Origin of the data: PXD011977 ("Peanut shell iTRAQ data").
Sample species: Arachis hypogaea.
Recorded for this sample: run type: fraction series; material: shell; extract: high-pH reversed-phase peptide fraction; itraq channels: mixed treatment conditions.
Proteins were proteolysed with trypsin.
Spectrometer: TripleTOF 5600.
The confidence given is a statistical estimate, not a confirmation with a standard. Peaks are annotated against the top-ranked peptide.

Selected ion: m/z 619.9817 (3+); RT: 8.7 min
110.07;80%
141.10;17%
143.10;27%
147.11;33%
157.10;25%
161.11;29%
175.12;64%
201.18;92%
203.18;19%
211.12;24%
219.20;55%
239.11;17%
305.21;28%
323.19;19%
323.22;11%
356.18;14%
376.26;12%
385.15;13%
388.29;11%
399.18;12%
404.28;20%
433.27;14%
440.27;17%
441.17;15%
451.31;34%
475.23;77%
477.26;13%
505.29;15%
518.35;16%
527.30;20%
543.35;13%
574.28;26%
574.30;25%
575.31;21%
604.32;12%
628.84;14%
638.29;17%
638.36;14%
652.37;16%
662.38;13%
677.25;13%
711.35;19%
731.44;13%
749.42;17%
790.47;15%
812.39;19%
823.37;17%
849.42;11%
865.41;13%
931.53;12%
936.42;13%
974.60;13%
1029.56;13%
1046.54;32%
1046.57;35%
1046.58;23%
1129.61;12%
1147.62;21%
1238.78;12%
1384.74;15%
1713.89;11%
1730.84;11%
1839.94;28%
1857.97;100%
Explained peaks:
175.12: y1
475.23: y4
574.30: y5
711.35: y6
356.18: y6^2
812.39: y7
404.28: b1
1046.58: b6
1147.62: b7
543.35: b2-NH3
1029.56: b6-NH3
1129.61: b7-H2O
1857.97: precursor
110.07: immonium H
Top hit: (itraq8)-VREELDTHVGQDR (firm, 99%)
Molecular formula: C70[13C]7H128N25[15N]O27 | Error: -22.3 ppm | Measured neutral mass: 1856.923 Da